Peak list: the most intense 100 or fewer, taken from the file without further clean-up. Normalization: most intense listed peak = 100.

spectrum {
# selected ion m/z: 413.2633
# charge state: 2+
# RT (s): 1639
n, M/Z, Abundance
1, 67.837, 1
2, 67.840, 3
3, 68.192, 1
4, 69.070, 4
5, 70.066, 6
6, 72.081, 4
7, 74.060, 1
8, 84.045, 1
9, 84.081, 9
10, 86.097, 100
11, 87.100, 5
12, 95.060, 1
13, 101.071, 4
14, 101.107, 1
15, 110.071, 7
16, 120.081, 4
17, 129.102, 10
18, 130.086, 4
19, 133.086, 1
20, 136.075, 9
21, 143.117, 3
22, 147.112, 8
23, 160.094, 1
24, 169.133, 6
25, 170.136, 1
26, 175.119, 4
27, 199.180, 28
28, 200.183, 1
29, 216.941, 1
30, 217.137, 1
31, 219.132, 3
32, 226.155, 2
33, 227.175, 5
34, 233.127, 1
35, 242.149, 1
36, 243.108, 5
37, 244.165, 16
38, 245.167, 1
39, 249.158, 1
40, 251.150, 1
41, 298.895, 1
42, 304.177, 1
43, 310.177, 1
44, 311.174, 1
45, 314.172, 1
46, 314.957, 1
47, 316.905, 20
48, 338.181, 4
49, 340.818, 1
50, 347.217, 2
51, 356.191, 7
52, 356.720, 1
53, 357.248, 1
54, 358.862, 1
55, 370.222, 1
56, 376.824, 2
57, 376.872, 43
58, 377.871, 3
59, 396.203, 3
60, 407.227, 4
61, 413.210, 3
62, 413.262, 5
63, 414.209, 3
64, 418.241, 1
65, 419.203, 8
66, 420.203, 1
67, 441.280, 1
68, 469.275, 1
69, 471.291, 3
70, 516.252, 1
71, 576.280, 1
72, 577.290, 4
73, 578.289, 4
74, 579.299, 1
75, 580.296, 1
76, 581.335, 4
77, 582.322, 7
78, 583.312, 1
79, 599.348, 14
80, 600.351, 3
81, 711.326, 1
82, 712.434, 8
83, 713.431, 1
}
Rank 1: ILQNLPK (high, 99%)
Mods: none
Calculated mass: 824.5120 Da
Explained intensity: 59%
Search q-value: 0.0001
Protein: Putative glycosyltransferase HOC1 (HOC1, P47124)
Position in protein: 44-50
Protein's organism: Saccharomyces cerevisiae
Order not shown by the fragments: none
Fragment ions:
147.112 y1
244.165 y2
357.248 y3
471.291 y4
599.348 y5
712.434 y6
356.720 y6²⁺
227.175 b2
469.275 b4
129.102 y1-H2O
130.086 y1-NH3
226.155 y2-H2O
582.322 y5-NH3
199.180 a2
441.280 a4
413.262 prec²⁺
242.149 int. LQ
243.108 int. QN
356.191 int. LQN
70.066 immonium P
84.045 immonium Q-NH3
84.081 immonium K-NH3
86.097 immonium L/I
101.071 immonium Q
101.107 immonium K
87.100 immonium L/I iso1
200.183 a2 iso1
245.167 y2 iso1
600.351 y5 iso1
713.431 y6 iso1

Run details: Derived from Saccharomyces cerevisiae. Conditions of this sample: strain: BY4741; material: cells; genotype: ARD1-protein A tagged; treatment: bait Ard1p (NatA); extract: IgG affinity purification of translating ribosomes (sel-TRAP). Proteins were proteolysed with trypsin. The fragmentation method was HCD, and the measurements were made on Q Exactive.